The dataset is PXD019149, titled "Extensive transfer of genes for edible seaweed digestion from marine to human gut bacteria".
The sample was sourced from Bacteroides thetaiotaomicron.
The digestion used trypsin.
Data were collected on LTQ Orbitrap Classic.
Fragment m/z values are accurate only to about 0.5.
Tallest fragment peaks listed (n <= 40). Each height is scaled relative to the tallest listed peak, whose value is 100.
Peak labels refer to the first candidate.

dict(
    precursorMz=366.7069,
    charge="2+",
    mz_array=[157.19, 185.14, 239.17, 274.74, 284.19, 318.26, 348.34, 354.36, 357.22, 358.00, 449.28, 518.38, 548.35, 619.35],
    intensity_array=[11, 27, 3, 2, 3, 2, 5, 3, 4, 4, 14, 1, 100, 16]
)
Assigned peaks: 157.19: a2 | 185.14: b2 | 284.19: b3 | 318.26: y3 | 449.28: y4 | 548.35: y5 | 619.35: y6
Proposed peptide: IAVMNGK (0.98)
Molecular formula: C31H57N9O9S; Calculated mass: 731.4000 Da; Intensity explained: 89%; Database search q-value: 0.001; Measured neutral mass: 731.399 Da; Order not fixed by the main ion series: N5-K7